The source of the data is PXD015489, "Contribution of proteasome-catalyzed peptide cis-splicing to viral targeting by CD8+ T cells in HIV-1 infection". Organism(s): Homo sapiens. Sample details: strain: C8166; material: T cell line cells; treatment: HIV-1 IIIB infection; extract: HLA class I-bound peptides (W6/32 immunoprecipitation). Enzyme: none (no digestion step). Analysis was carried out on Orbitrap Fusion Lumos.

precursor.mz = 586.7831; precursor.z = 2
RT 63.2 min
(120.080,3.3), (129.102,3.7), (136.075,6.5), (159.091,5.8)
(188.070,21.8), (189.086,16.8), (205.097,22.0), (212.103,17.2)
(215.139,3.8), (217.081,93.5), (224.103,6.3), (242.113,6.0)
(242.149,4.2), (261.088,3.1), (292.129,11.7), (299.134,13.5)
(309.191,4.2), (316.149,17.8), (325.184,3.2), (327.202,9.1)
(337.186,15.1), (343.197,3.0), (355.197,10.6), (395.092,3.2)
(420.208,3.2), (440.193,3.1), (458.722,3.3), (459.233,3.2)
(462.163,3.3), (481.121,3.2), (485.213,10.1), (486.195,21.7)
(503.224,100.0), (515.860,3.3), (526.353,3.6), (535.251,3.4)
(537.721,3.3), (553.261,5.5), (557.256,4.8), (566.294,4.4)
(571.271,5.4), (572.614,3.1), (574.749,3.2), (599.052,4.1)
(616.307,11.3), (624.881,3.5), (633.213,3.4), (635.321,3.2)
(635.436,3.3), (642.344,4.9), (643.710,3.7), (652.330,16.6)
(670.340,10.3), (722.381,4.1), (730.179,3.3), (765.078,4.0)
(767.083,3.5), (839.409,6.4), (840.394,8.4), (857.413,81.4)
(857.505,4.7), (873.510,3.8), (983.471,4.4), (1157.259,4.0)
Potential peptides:
#1 SEVPGSIPNSW (99%)
Calculated mass: 1171.5510 Da
Precursor mass error: +0.6 ppm
Matched intensity: 73%
Taxon: Homo sapiens
Order not fixed by the main ion series: S1-E2, P4-S6, P8-N9
Annotation:
(120.080,3.3) ?, (129.102,3.7) ?, (136.075,6.5) ?, (159.091,5.8) imm W
(188.070,21.8) ?, (189.086,16.8) a2, (205.097,22.0) y1, (212.103,17.2) internal-PN
(215.139,3.8) ?, (217.081,93.5) b2, (224.103,6.3) internal-PGS-H2O, (242.113,6.0) internal-PGS
(242.149,4.2) ?, (261.088,3.1) ?, (292.129,11.7) y2, (299.134,13.5) internal-PNS
(309.191,4.2) ?, (316.149,17.8) b3, (325.184,3.2) internal-IPN, (327.202,9.1) ?
(337.186,15.1) ?, (343.197,3.0) ?, (355.197,10.6) internal-PGSI, (395.092,3.2) ?
(420.208,3.2) ?, (440.193,3.1) ?, (458.722,3.3) ?, (459.233,3.2) ?
(462.163,3.3) ?, (481.121,3.2) ?, (485.213,10.1) y4-H2O, (486.195,21.7) y4-NH3
(503.224,100.0) y4, (515.860,3.3) ?, (526.353,3.6) ?, (535.251,3.4) ?
(537.721,3.3) ?, (553.261,5.5) ?, (557.256,4.8) b6, (566.294,4.4) internal-PGSIPN
(571.271,5.4) ?, (572.614,3.1) ?, (574.749,3.2) ?, (599.052,4.1) ?
(616.307,11.3) y5, (624.881,3.5) ?, (633.213,3.4) ?, (635.321,3.2) ?
(635.436,3.3) ?, (642.344,4.9) a7, (643.710,3.7) ?, (652.330,16.6) b7-H2O
(670.340,10.3) b7, (722.381,4.1) ?, (730.179,3.3) ?, (765.078,4.0) ?
(767.083,3.5) ?, (839.409,6.4) y8-H2O, (840.394,8.4) y8-NH3, (857.413,81.4) y8
(857.505,4.7) ?, (873.510,3.8) ?, (983.471,4.4) ?, (1157.259,4.0) ?